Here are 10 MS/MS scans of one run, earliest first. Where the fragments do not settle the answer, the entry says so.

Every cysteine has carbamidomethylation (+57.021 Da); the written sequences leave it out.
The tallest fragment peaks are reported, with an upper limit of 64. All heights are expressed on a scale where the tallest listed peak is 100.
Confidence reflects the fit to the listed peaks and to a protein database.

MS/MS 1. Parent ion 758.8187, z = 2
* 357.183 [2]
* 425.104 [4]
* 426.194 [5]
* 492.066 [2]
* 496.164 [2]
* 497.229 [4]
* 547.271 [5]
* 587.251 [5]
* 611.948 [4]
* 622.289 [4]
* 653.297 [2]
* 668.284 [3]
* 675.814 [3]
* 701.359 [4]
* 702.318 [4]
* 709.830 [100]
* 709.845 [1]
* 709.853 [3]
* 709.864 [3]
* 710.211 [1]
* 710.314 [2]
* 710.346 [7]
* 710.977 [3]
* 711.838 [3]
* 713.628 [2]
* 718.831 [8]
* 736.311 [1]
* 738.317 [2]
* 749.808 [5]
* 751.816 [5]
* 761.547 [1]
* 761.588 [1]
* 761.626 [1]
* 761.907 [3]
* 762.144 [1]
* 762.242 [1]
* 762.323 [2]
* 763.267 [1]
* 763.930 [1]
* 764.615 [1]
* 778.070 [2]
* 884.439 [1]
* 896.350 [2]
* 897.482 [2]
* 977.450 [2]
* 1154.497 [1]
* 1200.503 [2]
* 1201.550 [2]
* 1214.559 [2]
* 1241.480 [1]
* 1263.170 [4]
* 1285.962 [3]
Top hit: S(ph)QEVTRDEESTR
P(correct): 90%
Fragment ions: 425.104 [b_3], 426.194 [b_4-H3PO4], 497.229 [y_8^2], 709.830 [p-H3PO4^2], 736.311 [y_6], 749.808 [p-H2O^2], 896.350 [b_7], 1241.480 [b_10]

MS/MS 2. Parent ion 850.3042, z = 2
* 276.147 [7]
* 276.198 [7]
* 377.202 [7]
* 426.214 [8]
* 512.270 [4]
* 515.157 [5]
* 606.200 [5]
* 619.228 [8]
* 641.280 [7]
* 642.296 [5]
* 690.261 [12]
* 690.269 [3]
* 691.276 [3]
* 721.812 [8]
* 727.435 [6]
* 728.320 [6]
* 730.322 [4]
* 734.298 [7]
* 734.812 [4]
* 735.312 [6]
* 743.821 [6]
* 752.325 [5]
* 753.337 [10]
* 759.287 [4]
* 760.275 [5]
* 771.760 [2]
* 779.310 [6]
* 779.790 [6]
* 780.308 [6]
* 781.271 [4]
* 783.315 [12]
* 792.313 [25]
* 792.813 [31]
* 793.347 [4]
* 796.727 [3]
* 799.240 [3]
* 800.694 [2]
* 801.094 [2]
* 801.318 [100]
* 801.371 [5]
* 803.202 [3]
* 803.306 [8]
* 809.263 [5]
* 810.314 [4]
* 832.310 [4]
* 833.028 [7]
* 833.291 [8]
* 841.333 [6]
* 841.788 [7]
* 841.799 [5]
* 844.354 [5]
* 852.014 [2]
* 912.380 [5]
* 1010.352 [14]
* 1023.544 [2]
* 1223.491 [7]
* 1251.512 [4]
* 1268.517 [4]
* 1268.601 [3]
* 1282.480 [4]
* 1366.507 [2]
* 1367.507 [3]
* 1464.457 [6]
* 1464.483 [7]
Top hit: HVT(ph)SNAS(ph)DSESSYR
P(correct): 45%
Alternatives: HVTS(ph)NAS(ph)DSESSYR (confidence 40%)
Fragment ions, assuming the first: 619.228 [b_5], 641.280 [y_5], 690.261 [b_6], 728.320 [y_6], 759.287 [b_7-H3PO4], 801.318 [p-H3PO4^2], 841.788 [p-NH3^2], 912.380 [y_8-H3PO4], 1010.352 [y_8], 1282.480 [y_11]

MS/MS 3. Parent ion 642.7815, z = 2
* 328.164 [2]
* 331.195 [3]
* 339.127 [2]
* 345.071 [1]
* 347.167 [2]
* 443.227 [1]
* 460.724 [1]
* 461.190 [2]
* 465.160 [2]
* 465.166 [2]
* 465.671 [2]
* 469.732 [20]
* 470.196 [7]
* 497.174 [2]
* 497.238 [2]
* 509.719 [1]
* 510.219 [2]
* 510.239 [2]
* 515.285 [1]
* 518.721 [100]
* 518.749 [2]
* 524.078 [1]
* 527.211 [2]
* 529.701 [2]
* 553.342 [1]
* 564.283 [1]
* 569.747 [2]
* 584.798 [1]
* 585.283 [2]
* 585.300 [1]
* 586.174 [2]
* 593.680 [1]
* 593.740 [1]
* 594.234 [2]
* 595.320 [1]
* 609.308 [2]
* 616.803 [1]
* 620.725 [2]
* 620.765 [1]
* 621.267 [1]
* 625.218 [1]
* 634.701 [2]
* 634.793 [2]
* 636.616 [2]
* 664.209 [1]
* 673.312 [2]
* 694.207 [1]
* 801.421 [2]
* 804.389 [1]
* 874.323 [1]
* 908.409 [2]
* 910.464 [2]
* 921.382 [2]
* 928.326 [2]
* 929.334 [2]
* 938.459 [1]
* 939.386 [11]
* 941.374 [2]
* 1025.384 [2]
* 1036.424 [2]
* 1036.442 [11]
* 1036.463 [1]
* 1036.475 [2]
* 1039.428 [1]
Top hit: FTPPAESGS(ph)PSK
P(correct): 60%
Alternatives: FTPPAES(ph)GSPSK (confidence 25%)
Fragment ions, assuming the first: 328.164 [b_3-H2O], 331.195 [y_3], 443.227 [b_4], 461.190 [y_9-H2O^2], 469.732 [y_10-H3PO4^2], 470.196 [y_9^2], 509.719 [y_10-H2O^2], 510.219 [y_10-H2O^2 M+1], 518.721 [y_10^2], 625.218 [y_6-NH3], 673.312 [y_7-H3PO4], 921.382 [y_9-H2O], 938.459 [y_10-H3PO4], 939.386 [y_9], 1036.442 [y_10]

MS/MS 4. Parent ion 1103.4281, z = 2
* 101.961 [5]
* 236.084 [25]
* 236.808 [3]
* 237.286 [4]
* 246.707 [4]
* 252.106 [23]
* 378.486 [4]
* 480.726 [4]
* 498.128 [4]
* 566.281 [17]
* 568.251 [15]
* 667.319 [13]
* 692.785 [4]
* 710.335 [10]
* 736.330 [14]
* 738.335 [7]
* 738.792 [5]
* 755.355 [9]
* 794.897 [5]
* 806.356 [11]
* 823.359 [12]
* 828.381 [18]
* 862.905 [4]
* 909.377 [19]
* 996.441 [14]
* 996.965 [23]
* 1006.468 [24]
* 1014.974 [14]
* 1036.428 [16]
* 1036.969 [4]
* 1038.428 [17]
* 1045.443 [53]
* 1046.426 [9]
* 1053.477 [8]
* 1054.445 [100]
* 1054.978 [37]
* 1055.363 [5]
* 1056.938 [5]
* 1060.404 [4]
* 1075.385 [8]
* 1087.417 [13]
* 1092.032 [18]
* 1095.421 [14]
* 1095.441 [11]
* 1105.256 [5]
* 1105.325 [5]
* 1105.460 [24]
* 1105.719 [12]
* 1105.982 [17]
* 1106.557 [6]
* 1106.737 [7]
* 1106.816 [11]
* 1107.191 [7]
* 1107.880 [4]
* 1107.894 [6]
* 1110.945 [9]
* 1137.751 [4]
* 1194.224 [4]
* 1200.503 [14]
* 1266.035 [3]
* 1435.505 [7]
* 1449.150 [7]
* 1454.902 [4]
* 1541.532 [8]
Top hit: HNSNITSS(ph)PLS(ph)GDENNMTK
P(correct): 55%
Alternatives: HNSNITS(ph)SPLS(ph)GDENNMTK (confidence 20%); HNSNITSS(ph)PLSGDENNMT(ph)K (confidence 5%)
Fragment ions, assuming the first: 252.106 [b_2], 667.319 [b_6], 736.330 [y_6], 823.359 [b_8-H3PO4], 1054.445 [p-H3PO4^2], 1075.385 [y_9], 1200.503 [b_11-H3PO4], 1435.505 [y_12-NH3]

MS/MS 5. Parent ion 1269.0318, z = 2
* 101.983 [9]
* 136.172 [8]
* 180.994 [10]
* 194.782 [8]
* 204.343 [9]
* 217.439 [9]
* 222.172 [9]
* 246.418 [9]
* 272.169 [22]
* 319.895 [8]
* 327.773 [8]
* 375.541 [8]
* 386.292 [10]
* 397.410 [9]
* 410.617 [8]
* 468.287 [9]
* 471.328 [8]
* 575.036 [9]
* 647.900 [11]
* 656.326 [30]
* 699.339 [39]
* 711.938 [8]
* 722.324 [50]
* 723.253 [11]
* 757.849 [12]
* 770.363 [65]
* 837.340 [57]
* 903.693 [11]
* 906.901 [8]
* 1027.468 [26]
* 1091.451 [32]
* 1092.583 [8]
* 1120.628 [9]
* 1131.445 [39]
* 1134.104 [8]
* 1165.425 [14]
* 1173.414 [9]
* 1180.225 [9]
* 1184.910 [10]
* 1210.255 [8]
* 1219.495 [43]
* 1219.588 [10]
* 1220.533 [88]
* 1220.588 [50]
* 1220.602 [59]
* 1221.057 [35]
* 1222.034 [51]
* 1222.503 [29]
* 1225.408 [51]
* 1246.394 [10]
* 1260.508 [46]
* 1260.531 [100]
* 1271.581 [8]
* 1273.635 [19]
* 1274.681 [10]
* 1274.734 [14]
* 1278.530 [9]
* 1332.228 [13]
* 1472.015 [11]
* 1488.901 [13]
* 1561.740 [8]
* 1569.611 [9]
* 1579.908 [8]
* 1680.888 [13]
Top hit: NLEEAAAAEQGGGCDQVDSS(ph)PVPR
P(correct): 80%
Alternatives: NLEEAAAAEQGGGCDQVDS(ph)SPVPR (confidence 5%)
Fragment ions, assuming the first: 272.169 [y_2], 468.287 [y_4], 699.339 [b_7], 722.324 [y_6], 770.363 [b_8], 837.340 [y_7], 1027.468 [b_10], 1260.531 [p-NH3^2]

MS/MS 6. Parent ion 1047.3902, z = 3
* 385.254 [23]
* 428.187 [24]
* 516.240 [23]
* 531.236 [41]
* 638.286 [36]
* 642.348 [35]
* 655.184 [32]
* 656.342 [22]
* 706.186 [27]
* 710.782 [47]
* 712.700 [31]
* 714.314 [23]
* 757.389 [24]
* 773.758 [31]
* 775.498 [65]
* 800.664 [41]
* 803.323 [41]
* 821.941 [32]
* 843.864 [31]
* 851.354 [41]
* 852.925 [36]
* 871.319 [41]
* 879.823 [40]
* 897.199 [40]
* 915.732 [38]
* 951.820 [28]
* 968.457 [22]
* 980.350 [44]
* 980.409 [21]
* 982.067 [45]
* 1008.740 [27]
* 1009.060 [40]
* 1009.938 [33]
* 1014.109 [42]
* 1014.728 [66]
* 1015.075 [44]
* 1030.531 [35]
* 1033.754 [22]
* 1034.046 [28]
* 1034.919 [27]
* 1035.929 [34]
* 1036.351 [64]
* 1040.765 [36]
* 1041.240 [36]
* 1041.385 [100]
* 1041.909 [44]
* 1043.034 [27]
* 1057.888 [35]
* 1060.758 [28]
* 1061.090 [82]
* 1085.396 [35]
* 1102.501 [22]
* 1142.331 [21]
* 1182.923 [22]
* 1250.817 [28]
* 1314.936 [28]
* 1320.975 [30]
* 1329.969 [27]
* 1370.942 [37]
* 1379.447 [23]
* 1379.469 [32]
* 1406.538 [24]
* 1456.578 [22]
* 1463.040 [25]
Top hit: SQSDLDDQHDY(ph)DSVAS(ph)DEDTDQEPLR
P(correct): 25%
Alternatives: SQSDLDDQHDYDS(ph)VAS(ph)DEDTDQEPLR (confidence 15%); SQS(ph)DLDDQHDYDSVAS(ph)DEDTDQEPLR (confidence 10%); SQSDLDDQHDY(ph)DS(ph)VASDEDTDQEPLR (confidence 10%)
Fragment ions, assuming the first: 385.254 [y_3], 531.236 [b_5], 642.348 [y_5], 757.389 [y_6], 1014.728 [p-H3PO4^3], 1041.385 [p-H2O^3], 1057.888 [y_17^2], 1102.501 [y_9], 1463.040 [y_24^2]

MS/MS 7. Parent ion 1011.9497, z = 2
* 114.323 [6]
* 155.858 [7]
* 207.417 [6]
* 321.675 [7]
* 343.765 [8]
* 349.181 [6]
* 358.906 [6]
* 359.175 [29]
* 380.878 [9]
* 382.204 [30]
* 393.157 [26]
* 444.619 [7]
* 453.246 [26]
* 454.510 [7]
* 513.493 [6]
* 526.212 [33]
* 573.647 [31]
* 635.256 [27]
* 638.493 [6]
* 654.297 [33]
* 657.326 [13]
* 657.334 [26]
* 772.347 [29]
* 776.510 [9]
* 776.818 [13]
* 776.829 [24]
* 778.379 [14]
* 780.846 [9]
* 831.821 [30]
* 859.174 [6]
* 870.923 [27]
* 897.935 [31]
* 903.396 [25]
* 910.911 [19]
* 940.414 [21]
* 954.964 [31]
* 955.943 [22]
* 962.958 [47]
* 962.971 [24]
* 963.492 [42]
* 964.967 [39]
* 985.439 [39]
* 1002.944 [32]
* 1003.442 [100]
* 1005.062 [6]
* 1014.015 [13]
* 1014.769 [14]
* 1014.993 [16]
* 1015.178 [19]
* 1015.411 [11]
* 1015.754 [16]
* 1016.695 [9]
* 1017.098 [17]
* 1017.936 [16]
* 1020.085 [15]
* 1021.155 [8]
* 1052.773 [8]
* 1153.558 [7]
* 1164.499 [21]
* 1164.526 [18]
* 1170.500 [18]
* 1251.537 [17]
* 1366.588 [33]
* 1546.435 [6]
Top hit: NATLAWDSSHSSIQNS(ph)PK
P(correct): 85%
Fragment ions: 382.204 [b_4-H2O], 393.157 [y_3-H2O], 453.246 [b_5-H2O], 635.256 [y_5-H2O], 657.334 [b_6], 772.347 [b_7], 776.829 [y_13^2], 910.911 [y_16-NH3^2], 940.414 [y_8], 962.958 [p-H3PO4^2], 1002.944 [p-H2O^2], 1003.442 [p-NH3^2], 1153.558 [y_11-H3PO4], 1164.499 [y_10], 1170.500 [b_11], 1251.537 [y_11], 1366.588 [y_12]

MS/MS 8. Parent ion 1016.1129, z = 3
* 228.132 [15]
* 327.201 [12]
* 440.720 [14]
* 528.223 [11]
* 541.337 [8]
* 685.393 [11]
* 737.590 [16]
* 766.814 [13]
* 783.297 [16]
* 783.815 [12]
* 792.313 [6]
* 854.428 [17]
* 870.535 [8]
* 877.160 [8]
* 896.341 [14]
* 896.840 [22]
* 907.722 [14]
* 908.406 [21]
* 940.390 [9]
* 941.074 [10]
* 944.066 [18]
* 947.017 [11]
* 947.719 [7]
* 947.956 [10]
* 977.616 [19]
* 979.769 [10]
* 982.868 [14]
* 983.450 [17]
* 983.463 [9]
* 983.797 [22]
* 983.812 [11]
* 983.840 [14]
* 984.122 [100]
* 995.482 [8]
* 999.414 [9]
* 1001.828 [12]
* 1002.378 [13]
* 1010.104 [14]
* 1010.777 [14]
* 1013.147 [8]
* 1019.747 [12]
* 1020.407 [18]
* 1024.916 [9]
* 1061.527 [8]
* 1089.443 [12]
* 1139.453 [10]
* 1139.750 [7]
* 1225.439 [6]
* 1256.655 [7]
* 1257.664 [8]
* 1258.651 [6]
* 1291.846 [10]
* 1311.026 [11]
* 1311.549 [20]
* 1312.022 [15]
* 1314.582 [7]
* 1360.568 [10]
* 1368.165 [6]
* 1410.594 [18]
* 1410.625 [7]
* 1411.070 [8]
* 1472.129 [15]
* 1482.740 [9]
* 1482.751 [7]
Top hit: NIVVDDITEQKPEPQDDGKS(ph)TES(ph)DVK
P(correct): 50%
Alternatives: NIVVDDITEQKPEPQDDGKST(ph)ES(ph)DVK (confidence 25%); NIVVDDITEQKPEPQDDGKS(ph)T(ph)ESDVK (confidence 15%)
Fragment ions, assuming the first: 228.132 [b_2], 327.201 [b_3], 783.297 [y_13^2], 896.341 [y_15^2], 896.840 [y_15^2 M+1], 983.450 [p-H3PO4^3], 1010.104 [p-H2O^3], 1061.527 [b_19^2], 1139.453 [y_19^2], 1225.439 [y_10], 1311.026 [y_22^2], 1360.568 [y_23^2]

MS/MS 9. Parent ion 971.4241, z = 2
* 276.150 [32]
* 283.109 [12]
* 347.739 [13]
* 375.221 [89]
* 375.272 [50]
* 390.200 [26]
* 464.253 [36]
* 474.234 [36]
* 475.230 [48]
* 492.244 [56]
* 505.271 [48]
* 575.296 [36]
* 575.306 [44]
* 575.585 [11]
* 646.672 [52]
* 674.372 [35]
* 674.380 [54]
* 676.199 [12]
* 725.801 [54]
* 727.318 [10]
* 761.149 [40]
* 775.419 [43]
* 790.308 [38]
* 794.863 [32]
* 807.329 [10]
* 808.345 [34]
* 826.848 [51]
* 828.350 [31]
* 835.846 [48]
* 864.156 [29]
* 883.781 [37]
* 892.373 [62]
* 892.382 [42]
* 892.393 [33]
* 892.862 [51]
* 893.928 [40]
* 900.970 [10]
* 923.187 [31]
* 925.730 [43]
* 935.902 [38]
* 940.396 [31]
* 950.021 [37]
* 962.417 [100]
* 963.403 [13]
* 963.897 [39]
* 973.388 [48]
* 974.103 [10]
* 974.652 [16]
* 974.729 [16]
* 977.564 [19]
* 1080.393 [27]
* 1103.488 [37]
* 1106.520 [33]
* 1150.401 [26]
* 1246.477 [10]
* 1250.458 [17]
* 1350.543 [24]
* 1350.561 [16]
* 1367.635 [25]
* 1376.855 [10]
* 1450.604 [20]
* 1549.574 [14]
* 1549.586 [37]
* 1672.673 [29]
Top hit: ASIGYTY(ph)EDSTVAEVEK
P(correct): 95%
Fragment ions: 375.221 [y_3], 464.253 [a_5], 474.234 [b_5-H2O], 492.244 [b_5], 575.306 [y_5], 674.372 [y_6], 725.801 [y_12^2], 775.419 [y_7], 807.329 [y_13^2], 826.848 [y_14-H2O^2], 835.846 [y_14^2], 892.382 [y_15^2], 935.902 [y_16^2], 962.417 [p-H2O^2], 1080.393 [b_9], 1106.520 [y_10], 1250.458 [b_11-H2O], 1450.604 [y_12]

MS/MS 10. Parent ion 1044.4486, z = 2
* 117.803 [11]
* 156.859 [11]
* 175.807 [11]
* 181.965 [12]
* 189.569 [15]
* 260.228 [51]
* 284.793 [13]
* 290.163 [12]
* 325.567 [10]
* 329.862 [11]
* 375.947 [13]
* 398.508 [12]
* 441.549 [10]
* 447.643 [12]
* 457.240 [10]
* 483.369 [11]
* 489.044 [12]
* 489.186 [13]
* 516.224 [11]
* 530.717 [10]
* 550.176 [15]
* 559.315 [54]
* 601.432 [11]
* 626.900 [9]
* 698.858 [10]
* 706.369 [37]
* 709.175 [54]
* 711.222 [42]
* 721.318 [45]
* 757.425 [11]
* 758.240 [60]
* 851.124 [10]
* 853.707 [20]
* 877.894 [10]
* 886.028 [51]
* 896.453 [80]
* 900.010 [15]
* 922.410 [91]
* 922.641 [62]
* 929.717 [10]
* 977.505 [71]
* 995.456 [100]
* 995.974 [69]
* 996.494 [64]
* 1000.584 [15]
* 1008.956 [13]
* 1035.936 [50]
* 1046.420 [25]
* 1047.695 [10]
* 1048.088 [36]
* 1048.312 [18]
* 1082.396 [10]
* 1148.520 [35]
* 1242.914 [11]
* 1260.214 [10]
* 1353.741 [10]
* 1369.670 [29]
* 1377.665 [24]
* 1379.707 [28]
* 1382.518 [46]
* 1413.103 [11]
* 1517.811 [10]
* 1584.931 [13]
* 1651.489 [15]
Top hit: DEALS(ph)DGDDLRDFPSDLK
P(correct): 90%
Fragment ions: 559.315 [y_5], 706.369 [y_6], 711.222 [b_6], 877.894 [y_15-H2O^2], 922.410 [y_16^2], 977.505 [y_8], 995.456 [p-H3PO4^2], 1035.936 [p-NH3^2], 1377.665 [y_12], 1382.518 [b_12]

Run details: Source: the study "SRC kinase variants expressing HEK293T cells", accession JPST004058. The sample was obtained from Homo sapiens. The sample: strain: HEK293T; material: cell lysate; extract: TiO2 phosphopeptide enrichment. Enzyme: trypsin.